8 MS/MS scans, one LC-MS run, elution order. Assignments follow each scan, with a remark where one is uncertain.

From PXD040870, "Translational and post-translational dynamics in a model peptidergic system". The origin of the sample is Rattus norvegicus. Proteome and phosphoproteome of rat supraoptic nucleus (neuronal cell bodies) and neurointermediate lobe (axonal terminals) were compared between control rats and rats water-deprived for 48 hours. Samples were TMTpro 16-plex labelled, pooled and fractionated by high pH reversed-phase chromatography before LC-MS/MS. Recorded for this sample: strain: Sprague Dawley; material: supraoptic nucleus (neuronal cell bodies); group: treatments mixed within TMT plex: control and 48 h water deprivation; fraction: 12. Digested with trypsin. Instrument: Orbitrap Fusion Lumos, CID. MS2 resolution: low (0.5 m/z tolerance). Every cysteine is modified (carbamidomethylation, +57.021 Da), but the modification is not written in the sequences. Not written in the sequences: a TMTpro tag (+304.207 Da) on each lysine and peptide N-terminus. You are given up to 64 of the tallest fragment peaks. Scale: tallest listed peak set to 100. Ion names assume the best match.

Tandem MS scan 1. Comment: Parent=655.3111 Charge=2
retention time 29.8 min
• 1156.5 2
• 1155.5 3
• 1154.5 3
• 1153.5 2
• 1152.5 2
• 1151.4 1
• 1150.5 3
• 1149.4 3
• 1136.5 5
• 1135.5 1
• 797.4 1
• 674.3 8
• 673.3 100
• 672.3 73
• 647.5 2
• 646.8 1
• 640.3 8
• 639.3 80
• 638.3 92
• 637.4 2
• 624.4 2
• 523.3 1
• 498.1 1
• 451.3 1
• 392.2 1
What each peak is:
  672.3 y7
  392.2 b1
  523.3 b2
  638.3 b3
  1135.5 b9
Plausible peptides:
1) SMDPGGGNDR (likely, 65%)

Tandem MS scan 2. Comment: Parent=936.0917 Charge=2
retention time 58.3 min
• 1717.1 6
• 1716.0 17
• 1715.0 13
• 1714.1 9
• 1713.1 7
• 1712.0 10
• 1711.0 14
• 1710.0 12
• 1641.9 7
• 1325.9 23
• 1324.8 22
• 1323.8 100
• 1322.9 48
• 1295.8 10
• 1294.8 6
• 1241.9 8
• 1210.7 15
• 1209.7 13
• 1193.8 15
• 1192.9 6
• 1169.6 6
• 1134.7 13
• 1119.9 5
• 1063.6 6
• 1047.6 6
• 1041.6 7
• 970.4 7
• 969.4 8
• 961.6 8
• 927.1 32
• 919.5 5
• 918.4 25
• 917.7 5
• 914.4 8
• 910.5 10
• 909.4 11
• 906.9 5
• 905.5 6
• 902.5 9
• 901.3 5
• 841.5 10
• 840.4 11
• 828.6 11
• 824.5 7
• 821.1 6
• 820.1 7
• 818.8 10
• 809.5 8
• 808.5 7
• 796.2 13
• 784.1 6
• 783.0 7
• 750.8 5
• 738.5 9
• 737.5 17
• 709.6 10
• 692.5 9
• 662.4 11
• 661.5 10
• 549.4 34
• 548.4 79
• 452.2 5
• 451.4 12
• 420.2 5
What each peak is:
  451.4 y1
  548.4 y2
  661.5 y3
  808.5 y4
  737.5 b1
  824.5 b2
  961.6 b3
  1209.7 b5
  1322.9 b6
  709.6 a1
  1294.8 a6
  549.4 y2 isotope
  738.5 b1 isotope
Plausible peptides:
1) KSHTFLPK via the M+1 peak (near certain, 99%)

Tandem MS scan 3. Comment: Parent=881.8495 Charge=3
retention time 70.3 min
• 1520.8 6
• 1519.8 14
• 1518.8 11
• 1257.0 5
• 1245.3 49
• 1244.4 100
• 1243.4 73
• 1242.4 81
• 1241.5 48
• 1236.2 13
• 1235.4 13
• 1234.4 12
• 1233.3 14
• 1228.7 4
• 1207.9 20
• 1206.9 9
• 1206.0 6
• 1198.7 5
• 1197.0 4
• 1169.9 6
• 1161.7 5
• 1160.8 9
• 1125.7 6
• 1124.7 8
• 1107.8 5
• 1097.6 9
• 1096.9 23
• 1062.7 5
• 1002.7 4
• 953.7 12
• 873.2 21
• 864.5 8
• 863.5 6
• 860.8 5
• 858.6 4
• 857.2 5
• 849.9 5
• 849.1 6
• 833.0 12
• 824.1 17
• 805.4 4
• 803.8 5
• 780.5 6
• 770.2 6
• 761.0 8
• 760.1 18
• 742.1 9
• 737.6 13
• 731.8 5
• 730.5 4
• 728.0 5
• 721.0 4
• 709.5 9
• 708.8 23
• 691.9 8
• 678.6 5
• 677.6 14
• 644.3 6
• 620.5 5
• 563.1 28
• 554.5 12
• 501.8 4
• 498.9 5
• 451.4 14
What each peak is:
  451.4 y1
  498.9 y3++
  1124.7 y4
  563.1 y4++
  620.5 y5++
  677.6 y6++
  742.1 y7++
  953.7 y10++
  737.6 b1
  1160.8 b4
  1518.8 b7
  760.1 b7++
  824.1 b8++
  1096.9 b10++
  1107.8 y4-NH3
  709.5 a1
  1125.7 y4 isotope
  1161.7 b4 isotope
Plausible peptides:
1) KYMEENDQLKK via the M+1 peak (near certain, 98%)

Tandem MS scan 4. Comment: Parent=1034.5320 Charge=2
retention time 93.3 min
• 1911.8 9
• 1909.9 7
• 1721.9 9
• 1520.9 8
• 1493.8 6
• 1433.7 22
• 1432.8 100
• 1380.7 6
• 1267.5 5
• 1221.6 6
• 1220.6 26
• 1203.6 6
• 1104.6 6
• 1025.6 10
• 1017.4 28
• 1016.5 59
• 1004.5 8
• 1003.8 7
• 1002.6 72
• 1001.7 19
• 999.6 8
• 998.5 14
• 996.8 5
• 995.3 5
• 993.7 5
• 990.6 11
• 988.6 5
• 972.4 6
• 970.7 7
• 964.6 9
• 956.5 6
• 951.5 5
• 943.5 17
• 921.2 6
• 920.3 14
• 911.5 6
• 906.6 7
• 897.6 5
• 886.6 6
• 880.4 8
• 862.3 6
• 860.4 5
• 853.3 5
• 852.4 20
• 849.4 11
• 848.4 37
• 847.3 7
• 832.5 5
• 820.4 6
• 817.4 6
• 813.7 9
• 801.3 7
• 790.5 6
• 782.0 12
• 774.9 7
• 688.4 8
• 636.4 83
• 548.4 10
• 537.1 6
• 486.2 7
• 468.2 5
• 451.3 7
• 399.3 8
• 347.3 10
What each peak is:
  347.3 y3
  688.4 y6
  964.6 y8
  1220.6 y10
  1432.8 y12
  636.4 b3
  848.4 b5
  1104.6 b7
  1267.5 b8
  1380.7 b9
  1493.8 b10
  1721.9 b12
  1203.6 y10-NH3
  820.4 a5
  1025.6 p-H2O++
  849.4 b5 isotope
  1221.6 y10 isotope
  1433.7 y12 isotope
Plausible peptides:
1) SEDPDQQYLILN[+0.9840]TAR (near certain, 98%)

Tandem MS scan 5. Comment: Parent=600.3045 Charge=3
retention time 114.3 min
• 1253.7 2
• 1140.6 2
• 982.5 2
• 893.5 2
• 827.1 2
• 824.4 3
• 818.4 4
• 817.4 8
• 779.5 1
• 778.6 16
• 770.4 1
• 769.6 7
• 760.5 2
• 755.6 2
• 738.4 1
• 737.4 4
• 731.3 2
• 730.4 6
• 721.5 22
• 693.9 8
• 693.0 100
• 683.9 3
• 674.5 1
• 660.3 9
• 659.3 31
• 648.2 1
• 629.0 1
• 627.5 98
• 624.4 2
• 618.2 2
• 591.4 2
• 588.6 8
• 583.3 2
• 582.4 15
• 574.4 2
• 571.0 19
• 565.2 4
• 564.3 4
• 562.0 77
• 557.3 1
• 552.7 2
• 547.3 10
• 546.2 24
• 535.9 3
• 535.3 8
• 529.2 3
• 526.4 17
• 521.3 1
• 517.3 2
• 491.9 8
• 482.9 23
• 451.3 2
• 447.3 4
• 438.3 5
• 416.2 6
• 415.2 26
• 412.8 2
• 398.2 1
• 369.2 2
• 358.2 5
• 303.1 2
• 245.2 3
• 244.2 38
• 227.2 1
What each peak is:
  244.2 y2
  358.2 y3
  415.2 y4
  546.2 y5
  659.3 y6
  730.4 y7
  817.4 y8
  624.4 b3
  737.4 b4
  369.2 b4++
  824.4 b5
  982.5 b7
  491.9 b7++
  535.3 b8++
  1140.6 b9
  571.0 b9++
  1253.7 b10
  627.5 b10++
  693.0 b11++
  721.5 b12++
  778.6 b13++
  827.1 b14++
  529.2 y5-NH3
  482.9 b7-H2O++
  526.4 b8-H2O++
  562.0 b9-H2O++
  683.9 b11-H2O++
  769.6 b13-H2O++
  416.2 y4 isotope
  547.3 y5 isotope
  660.3 y6 isotope
  731.3 y7 isotope
  738.4 b4 isotope
  818.4 y8 isotope
Plausible peptides:
1) FGDLSSASAIMGNPQ (near certain, 99%)

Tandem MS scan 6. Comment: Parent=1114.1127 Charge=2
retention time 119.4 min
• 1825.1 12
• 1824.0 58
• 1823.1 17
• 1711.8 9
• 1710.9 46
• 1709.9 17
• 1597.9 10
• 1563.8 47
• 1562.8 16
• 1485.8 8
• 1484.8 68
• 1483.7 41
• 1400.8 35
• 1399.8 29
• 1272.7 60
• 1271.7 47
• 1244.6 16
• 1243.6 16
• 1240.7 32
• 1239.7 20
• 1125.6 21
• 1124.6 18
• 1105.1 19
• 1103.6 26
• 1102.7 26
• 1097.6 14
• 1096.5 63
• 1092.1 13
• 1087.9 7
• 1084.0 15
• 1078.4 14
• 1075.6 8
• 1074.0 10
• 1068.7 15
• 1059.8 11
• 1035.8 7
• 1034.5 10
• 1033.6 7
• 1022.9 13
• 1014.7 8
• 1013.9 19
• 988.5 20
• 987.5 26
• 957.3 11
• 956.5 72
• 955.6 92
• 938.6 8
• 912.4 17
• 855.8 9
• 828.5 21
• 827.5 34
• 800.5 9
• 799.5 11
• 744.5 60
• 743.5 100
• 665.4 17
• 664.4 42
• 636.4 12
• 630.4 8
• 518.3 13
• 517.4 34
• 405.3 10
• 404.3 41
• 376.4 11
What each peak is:
  518.3 y4
  744.5 y6
  956.5 y8
  1103.6 y9
  1240.7 y10
  1400.8 y11
  1563.8 y12
  1710.9 y13
  1824.0 y14
  404.3 b1
  517.4 b2
  664.4 b3
  827.5 b4
  987.5 b5
  1124.6 b6
  1271.7 b7
  1483.7 b9
  1709.9 b11
  1823.1 b12
  938.6 y8-H2O
  376.4 a1
  799.5 a4
  1243.6 a7
  636.4 a3 or b7++
  855.8 y13++ or b11++
  912.4 y14++ or b12++
  1105.1 p-H2O++
  665.4 b3 isotope
  828.5 b4 isotope
  988.5 b5 isotope
  1711.8 y13 isotope
  1825.1 y14 isotope
Plausible peptides:
1) VLFYCHFPDLLLTQ[+0.9840]R (likely, 80%)
2) VLFYCHFPDLLLTQR via the M+1 peak (long shot, 10%)
Either deamidation, or the instrument picked a heavier isotope.

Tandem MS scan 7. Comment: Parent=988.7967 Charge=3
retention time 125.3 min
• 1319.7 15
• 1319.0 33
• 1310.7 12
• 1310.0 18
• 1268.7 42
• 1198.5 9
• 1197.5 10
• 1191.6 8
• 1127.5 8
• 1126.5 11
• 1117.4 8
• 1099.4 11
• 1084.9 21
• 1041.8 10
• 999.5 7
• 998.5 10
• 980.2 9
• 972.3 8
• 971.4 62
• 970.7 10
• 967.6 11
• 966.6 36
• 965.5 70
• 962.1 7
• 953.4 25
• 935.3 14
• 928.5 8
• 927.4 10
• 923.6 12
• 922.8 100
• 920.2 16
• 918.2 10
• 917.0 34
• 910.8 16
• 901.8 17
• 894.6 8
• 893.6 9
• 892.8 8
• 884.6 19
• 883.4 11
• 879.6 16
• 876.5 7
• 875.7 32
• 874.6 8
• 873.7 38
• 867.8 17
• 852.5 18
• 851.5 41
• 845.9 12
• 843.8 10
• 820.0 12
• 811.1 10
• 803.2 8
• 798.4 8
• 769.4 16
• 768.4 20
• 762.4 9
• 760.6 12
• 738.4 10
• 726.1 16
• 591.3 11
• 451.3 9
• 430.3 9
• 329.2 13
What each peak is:
  329.2 y2
  430.3 y3
  768.4 y6
  883.4 y7
  1126.5 y9
  1197.5 y10
  591.3 b4
  738.4 b5
  851.5 b6
  965.5 b7
  1191.6 b9
  726.1 b12++
  820.0 b14++
  884.6 b15++
  920.2 b16++
  1041.8 b18++
  1099.4 b19++
  1319.0 b23++
  760.6 b13-H2O++
  811.1 b14-H2O++
  875.7 b15-H2O++
  852.5 b6 isotope
  966.6 b7 isotope
  1127.5 y9 isotope
  1198.5 y10 isotope
Plausible peptides:
1) AGSAFLNPEGDSSTEAENDPQLTFY (very likely, 90%)

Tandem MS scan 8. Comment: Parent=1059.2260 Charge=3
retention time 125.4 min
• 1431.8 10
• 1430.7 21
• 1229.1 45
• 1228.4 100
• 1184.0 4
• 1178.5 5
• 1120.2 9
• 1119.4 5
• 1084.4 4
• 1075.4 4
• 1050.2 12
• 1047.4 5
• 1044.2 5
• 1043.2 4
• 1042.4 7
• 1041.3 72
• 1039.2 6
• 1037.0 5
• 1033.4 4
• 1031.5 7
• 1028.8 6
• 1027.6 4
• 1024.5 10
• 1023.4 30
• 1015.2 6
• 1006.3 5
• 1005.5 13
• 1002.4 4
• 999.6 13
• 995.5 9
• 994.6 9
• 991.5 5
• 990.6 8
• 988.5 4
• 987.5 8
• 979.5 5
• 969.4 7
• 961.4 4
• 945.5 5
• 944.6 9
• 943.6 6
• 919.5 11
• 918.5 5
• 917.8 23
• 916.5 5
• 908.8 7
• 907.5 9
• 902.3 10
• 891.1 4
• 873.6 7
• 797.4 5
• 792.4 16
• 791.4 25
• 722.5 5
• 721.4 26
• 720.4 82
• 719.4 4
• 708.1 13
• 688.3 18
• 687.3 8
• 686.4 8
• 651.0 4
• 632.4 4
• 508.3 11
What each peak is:
  508.3 y2
  720.4 y4
  791.4 y5
  919.5 y6
  990.6 y7
  632.4 b3
  907.5 b5
  994.6 b6
  917.8 b13++
  1228.4 b19++
  721.4 y4 isotope
  792.4 y5 isotope
  991.5 y7 isotope
Plausible peptides:
1) ITLFQSPEEGWQLYTSAQAPDGK via the M+1 peak (toss-up, 60%)
2) ITLFQ[+0.9840]SPEEGWQLYTSAQAPDGK (long shot, 10%)
3) ITLFQSPEEGWQ[+0.9840]LYTSAQAPDGK (long shot, 10%)